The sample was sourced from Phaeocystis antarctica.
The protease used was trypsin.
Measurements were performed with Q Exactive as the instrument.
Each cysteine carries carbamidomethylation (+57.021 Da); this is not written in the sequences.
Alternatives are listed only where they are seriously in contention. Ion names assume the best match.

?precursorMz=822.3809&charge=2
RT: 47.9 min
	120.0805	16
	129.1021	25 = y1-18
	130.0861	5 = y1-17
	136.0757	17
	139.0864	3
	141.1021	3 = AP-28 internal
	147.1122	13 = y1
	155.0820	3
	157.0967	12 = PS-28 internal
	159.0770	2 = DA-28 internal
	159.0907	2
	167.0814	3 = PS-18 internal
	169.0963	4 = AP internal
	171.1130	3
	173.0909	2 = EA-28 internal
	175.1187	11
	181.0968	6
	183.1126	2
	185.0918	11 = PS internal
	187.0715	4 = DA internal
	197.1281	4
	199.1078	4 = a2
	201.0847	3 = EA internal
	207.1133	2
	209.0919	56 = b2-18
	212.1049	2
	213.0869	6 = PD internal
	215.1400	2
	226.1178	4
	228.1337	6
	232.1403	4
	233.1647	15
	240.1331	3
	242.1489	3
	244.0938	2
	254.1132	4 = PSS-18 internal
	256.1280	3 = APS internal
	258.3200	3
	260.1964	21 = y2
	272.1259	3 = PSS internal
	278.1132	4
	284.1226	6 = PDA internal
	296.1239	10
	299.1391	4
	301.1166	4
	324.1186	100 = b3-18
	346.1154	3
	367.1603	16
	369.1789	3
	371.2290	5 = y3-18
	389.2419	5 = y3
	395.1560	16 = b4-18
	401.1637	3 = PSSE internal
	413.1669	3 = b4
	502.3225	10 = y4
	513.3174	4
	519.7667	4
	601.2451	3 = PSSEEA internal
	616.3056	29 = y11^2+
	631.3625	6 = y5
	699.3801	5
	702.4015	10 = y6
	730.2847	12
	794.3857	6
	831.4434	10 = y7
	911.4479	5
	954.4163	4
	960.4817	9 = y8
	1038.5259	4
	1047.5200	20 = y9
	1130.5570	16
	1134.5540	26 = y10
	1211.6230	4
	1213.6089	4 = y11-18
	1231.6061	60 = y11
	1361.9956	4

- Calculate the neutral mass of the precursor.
  A neutral mass of 1642.747 Da follows from (m/z − 1.00728) × 2.

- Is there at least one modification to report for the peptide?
  No modification to report.

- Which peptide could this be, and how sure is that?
  EPDAPSSEEAELELK
ID confidence: 90%

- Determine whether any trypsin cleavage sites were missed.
  Zero.